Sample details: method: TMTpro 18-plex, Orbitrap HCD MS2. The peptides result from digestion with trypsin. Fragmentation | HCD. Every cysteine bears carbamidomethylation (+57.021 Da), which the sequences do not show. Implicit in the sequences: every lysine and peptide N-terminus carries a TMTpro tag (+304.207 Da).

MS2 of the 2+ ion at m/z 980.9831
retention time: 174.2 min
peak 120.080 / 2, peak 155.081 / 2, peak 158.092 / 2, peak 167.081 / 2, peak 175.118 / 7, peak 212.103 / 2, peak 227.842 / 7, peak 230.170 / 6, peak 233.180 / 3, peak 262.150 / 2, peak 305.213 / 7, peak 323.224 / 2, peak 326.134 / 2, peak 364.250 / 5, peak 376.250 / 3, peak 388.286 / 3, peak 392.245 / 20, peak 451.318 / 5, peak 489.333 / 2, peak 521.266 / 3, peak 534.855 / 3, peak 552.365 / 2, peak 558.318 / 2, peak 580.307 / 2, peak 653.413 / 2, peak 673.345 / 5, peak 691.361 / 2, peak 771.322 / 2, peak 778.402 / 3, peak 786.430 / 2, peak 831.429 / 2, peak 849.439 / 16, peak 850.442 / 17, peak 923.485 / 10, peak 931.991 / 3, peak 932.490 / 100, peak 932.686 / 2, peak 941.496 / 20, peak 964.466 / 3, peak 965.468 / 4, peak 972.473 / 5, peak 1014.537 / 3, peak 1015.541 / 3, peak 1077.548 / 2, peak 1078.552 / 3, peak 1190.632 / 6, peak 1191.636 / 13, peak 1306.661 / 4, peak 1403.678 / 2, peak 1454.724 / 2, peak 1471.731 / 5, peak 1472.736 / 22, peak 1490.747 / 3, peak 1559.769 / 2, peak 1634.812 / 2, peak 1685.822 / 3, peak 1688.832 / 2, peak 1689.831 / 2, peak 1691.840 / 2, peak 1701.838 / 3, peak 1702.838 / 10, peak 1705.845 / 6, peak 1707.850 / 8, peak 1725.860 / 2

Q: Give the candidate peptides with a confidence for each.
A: SPS[Phospho]DLLDASAVSATSR, 0.95

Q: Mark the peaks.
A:
mz,ion
158.092,y1-NH3
175.118,y1
262.150,y2
305.213,whole tag
364.250,a1
392.245,b1
521.266,y5
558.318,b3-H3PO4
673.345,b4-H3PO4
771.322,b4
778.402,y8
786.430,b5-H3PO4
831.429,y9-H2O
849.439,y9
850.442,y9 13C
931.991,precursor-H3PO4^2
964.466,y10
1014.537,b7-H3PO4
1015.541,b7-H3PO4 13C
1077.548,y11
1190.632,y12
1471.731,y15-H3PO4

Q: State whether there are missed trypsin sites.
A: Zero missed sites.

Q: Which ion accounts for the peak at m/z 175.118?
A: Ion: y1. m/z: 175.118. Corresponds to the last residue (R), charge 1+.